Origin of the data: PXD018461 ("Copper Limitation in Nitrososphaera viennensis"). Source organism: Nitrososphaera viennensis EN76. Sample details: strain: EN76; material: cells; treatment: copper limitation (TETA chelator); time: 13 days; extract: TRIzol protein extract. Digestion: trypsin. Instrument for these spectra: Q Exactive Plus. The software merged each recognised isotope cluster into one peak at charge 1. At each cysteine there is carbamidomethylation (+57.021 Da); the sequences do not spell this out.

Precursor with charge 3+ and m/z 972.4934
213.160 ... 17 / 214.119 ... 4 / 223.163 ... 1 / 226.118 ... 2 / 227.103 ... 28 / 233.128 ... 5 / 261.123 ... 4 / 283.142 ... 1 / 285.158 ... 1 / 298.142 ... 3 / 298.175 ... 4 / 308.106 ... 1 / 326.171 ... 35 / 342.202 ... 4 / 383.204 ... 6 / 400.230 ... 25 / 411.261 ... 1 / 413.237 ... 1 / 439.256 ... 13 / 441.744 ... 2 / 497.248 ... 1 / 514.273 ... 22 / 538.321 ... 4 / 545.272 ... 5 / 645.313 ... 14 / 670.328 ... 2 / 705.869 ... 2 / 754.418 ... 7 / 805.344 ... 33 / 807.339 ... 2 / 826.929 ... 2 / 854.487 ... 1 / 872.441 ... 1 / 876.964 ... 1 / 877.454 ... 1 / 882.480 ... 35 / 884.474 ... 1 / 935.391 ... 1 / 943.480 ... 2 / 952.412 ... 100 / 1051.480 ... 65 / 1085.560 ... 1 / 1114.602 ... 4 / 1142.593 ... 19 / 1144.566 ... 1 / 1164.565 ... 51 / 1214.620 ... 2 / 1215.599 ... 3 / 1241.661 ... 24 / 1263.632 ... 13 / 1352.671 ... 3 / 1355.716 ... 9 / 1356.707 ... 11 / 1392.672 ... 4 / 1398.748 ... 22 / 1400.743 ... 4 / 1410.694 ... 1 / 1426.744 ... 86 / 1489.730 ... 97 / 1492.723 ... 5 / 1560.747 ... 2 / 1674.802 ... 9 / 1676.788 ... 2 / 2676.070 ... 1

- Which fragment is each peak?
  400.230 is y(3) +PQR | 514.273 is y(4) +N | 645.313 is y(5) +M | 805.344 is y(6) +C | 952.412 is y(7) +F | 1051.480 is y(8) +V | 1164.565 is y(9) +L | 1263.632 is y(10) +V | 1392.672 is y(11) +E | 1489.730 is y(12) +P | 1674.802 is y(14) +NA | 213.160 is b(2) +LV | 342.202 is b(3) +E | 413.237 is b(4) +A | 754.418 is b(7) +ANR | 882.480 is b(8) +Q | 441.744 is b(8)^2+ | 1142.593 is b(10) +PY | 1241.661 is b(11) +V | 1355.716 is b(12) +N | 1426.744 is b(13) +A | 826.929 is b(15)^2+ +PE | 383.204 is y(3)-NH3 | 497.248 is y(4)-NH3 | 935.391 is y(7)-NH3 | 854.487 is a(8) | 1114.602 is a(10) | 1398.748 is a(13) | 214.119 is internal VN | 226.118 is internal QP | 227.103 is internal PE | 233.128 is internal PY-CO | 261.123 is internal PY | 283.142 is internal NAP | 285.158 is internal VNA | 298.142 is internal APE | 308.106 is internal FC | 326.171 is internal PEV | 439.256 is internal PEVL | 538.321 is internal PEVLV | 545.272 is internal PYVNA

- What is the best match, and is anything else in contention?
  LVEAANRQPYVNAPEVLVFCMNPQR [near certain, 99%]

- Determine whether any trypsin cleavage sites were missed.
  1 left uncut: after R7.

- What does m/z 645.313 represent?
  Ion y(5) is the peak at m/z 645.313: the last 5 residues (MNPQR), charge 1+.

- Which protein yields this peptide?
  Nitroreductase-like protein (NVIE_000110, A0A060HEY4), residues 100 to 124.

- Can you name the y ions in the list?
  y3, y4, y5, y6, y7, y8, y9, y10, y11, y12 and y14.